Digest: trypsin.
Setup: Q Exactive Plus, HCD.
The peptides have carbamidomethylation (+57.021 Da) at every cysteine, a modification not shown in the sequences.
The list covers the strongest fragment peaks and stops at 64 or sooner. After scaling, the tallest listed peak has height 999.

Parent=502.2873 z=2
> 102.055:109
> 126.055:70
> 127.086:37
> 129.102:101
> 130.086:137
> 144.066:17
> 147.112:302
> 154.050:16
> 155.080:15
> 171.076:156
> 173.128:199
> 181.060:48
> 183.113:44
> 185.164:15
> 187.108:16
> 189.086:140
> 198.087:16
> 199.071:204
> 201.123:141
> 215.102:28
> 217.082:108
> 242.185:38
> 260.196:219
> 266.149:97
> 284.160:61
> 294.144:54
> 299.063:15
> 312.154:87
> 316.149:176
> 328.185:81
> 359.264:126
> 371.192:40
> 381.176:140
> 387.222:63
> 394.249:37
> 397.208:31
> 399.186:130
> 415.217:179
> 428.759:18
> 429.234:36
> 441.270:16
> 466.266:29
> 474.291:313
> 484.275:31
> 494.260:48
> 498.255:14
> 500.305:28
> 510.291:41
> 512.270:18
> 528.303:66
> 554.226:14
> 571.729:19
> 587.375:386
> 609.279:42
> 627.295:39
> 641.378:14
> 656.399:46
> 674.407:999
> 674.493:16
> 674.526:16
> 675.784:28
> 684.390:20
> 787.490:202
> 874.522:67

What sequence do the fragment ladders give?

Precursor m/z 502.2873 at 2+ works out to 1002.560 Da neutral mass.

Beginning at water plus a proton (19.018), read the y ions from the C-terminus:
y1 147.112: +128.094 = K
y2 260.196: +113.084 = L/I
y3 359.264: +99.068 = V
y4 474.291: +115.027 = D
y5 587.375: +113.084 = L/I
y6 674.407: +87.032 = S
y7 787.490: +113.083 = L/I
y8 874.522: +87.032 = S
Mass difference, last y ion to MH+: 129.05 = E

The peptide that matches is ESLSLDVIK, with a calculated mass of 1002.560 Da. Caveat: nothing in these steps tells L from I.

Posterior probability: 99%
Ions assigned:
102.055: a1
129.102: y1-18
130.086: y1-17
147.112: y1
173.128: internal-SL-28
183.113: internal-SL-18
187.108: internal-DV-28
189.086: a2
199.071: b2-18
201.123: internal-SL
215.102: internal-DV
217.082: b2
242.185: y2-18
260.196: y2
312.154: b3-18
316.149: internal-SLD
328.185: internal-LDV
359.264: y3
394.249: y7^2+
399.186: b4-18
415.217: internal-SLDV
428.759: y8-18^2+
429.234: internal-LSLD
441.270: internal-LDVI
474.291: y4
512.270: b5-18
587.375: y5
627.295: b6-18
656.399: y6-18
674.407: y6
787.490: y7
874.522: y8